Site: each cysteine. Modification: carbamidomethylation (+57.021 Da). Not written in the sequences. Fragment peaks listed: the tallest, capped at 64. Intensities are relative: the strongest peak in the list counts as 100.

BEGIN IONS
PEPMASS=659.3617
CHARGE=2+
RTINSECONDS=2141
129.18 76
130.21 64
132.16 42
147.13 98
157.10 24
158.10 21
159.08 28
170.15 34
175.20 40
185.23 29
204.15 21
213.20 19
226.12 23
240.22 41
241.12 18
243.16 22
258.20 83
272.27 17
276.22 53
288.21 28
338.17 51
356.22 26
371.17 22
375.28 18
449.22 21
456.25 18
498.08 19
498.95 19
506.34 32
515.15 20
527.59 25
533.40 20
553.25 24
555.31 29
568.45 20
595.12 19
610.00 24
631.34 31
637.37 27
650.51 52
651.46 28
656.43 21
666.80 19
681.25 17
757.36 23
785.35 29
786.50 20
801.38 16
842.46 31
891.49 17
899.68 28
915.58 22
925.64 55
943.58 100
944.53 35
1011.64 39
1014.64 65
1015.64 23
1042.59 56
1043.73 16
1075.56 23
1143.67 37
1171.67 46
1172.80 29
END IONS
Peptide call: RLWVTEGTVEK
Reliability: confident
Alternatives: none
Modifications: none | Calculated mass: 1316.7089 Da | Mass error: -0.0 ppm | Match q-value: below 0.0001 | Protein match: Two-component system response regulator (MSMEI_0957, I7FXE1) | Neutral mass: 1316.709 Da | Order taken from the database: R1-W3
Annotation:
129.18 a1
147.13 y1
159.08 W immonium
258.20 y2-H2O or y5-H2O²⁺
276.22 y2
375.28 y3
456.25 b3
533.40 y5
555.31 b4
650.51 prec-H2O²⁺
656.43 b5
785.35 b6
842.46 b7
943.58 b8
944.53 b8 M+1
1042.59 b9
1043.73 b9 M+1
1171.67 b10
1172.80 b10 M+1

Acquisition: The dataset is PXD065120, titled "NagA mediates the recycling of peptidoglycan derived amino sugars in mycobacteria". The analysed material came from Mycolicibacterium smegmatis. Experimental condition: material: whole cells; medium: Middlebrook 7H9; time: mid-exponential phase (OD600 0.8); genotype: wild type. Proteins were digested with trypsin. Instrument used: Orbitrap Fusion. Fragment tolerance: 0.5 m/z.